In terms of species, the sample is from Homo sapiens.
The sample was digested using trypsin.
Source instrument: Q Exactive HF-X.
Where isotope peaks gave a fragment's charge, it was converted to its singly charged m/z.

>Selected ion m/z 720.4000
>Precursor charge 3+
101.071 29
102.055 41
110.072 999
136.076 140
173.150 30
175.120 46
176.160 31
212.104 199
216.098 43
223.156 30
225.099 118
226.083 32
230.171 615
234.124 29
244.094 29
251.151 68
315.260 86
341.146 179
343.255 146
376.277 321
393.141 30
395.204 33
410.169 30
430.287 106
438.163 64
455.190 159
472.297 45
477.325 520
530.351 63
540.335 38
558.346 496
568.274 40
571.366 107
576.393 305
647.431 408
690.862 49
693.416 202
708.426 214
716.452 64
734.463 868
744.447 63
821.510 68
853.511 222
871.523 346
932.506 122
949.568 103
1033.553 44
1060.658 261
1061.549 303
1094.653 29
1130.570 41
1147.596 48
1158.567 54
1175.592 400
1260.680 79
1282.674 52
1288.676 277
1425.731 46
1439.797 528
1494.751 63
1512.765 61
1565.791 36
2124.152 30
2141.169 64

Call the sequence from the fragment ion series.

Neutral precursor mass: 2158.178 Da, from m/z 720.4000 at charge 3+.

y series | from C-terminus | start H2O + H+ (19.018):
y1 376.277: +357.259 = K(+229.16)
y2 477.325: +101.048 = T
y3 576.393: +99.068 = V
y4 647.431: +71.038 = A
y5 734.463: +87.032 = S
y6 871.523: +137.060 = H
Intact peptide (MH+) less the final y ion: 1287.66 = a gap (residues unknown)

b series, reading in from the N-terminus, initial value a proton (1.007):
b1 343.255: +342.248 = L/I with the terminal +229.16
b2 430.287: +87.032 = S
b3 558.346: +128.059 = Q
b? 932.506: +374.160 = a gap (residues unknown)
b? 1061.549: +129.043 = E
b? 1175.592: +114.043 = N
b? 1288.676: +113.084 = L/I
b? 1425.731: +137.055 = H
b? 1512.765: +87.034 = S

These singly charged ions give only part of the sequence: [TMT6plex]-LSQ[374.160 Da]ENLHSAVTK[TMT6plex]. Read L as L or I.

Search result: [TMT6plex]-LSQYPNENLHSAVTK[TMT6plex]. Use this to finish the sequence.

Gap 374.160 -> YPN (374.159)
Total: 2158.179 Da calculated, 2158.178 Da from the precursor.

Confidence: 99%
Peak labels: 101.071 = immonium Q, 102.055 = immonium E, 110.072 = immonium H, 136.076 = immonium Y, 212.104 = PN internal, 216.098 = SQ internal, 223.156 = LH-CO internal, 225.099 = HS internal, 226.083 = NE-H2O internal, 230.171 = cleaved tag, 244.094 = NE internal, 251.151 = LH internal, 315.260 = a1, 341.146 = PNE internal, 343.255 = b1, 376.277 = y1, 395.204 = HSAV internal, 430.287 = b2, 455.190 = PNEN internal, 477.325 = y2, 530.351 = a3, 540.335 = b3-H2O, 558.346 = b3, 568.274 = PNENL internal, 576.393 = y3, 647.431 = y4, 716.452 = y5-H2O, 734.463 = y5, 853.511 = y6-H2O, 871.523 = y6, 932.506 = b6, 1033.553 = a7, 1061.549 = b7, 1147.596 = a8, 1158.567 = b8-NH3, 1175.592 = b8, 1260.680 = a9, 1288.676 = b9, 1425.731 = b10, 1494.751 = b11-H2O, 1512.765 = b11, 1565.791 = b12-H2O